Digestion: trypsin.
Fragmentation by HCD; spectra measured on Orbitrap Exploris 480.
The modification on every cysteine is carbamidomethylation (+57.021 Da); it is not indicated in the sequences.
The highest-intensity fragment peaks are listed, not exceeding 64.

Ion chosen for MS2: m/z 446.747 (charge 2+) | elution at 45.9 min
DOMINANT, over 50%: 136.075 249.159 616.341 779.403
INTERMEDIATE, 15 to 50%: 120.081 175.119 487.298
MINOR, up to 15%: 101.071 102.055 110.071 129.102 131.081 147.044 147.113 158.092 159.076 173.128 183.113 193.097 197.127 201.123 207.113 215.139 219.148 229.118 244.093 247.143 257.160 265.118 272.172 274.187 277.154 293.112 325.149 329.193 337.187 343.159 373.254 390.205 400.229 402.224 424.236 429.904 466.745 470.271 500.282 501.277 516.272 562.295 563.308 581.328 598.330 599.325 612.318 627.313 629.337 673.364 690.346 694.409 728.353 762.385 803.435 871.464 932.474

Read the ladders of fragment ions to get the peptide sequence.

Precursor m/z = 446.747, charge = 2+, neutral mass = 891.479 Da.

y ions: C-terminus first, starting mass water plus a proton (19.018):
y1 175.119: +156.101 = R
y2 274.187: +99.068 = V
y3 373.254: +99.067 = V
y4 487.298: +114.044 = N
y5 616.341: +129.043 = E
y6 779.403: +163.062 = Y
Spacing between the final y ion and MH+: 113.08 = L/I

Matched to LYENVVR, 891.481 Da calc. These steps cannot tell L from I.

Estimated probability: 0.99
Peak identities:
616.341  y(5)
136.075  immonium Y
779.403  y(6)
249.159  a(2)
487.298  y(4)
175.119  y(1)
277.154  b(2)
598.330  y(5)-H2O
274.187  y(2)
373.254  y(3)
265.118  int(YE-CO)
293.112  int(YE)
102.055  immonium E
257.160  y(2)-NH3
343.159  int(ENV)
470.271  y(4)-NH3
390.205  y(6) 2+
158.092  y(1)-NH3
244.093  int(EN)
325.149  int(ENV-H2O)
Probable co-eluting peptide: EVIKEIQTAGPR, 3+, precursor 447.59. Ions: b(2) 229.118, y(2) 272.172, y(3) 329.193, y(4) 400.229, y(5) 501.277, y(6) 629.337, y(8) 871.464